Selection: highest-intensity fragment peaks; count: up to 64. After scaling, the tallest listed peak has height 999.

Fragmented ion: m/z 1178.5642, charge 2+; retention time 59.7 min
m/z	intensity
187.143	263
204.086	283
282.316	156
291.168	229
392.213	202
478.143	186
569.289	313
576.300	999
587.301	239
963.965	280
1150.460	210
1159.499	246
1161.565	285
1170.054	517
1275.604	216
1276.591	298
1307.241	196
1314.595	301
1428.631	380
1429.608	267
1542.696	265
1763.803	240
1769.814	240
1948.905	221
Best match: TLTDGVLDINHEQENTPSTSGK, probability 90%
Mods: none
Chemical formula: C97H158N28O40
Bonds covered: 6 of 21
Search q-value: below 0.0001
Observed mass: 2355.114 Da
Stretches of unproven order: T1-V6, L7-I9, H11-T16, P17-S18, S20-K22
Assigned peaks: 187.143 -> a2; 291.168 -> y3; 392.213 -> y4; 569.289 -> b6-H2O; 576.300 -> y6; 587.301 -> b6; 1170.054 -> prec-NH3^2+; 1314.595 -> y12; 1428.631 -> y13; 1763.803 -> b16-NH3; 1769.814 -> y16

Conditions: Species: Homo sapiens. The sample: material: retinal pigment epithelium, organelle-enriched fraction; clinical group: early AMD (Minnesota Grading System stage 2). Digestion enzyme: trypsin. Source instrument: Orbitrap Fusion Lumos.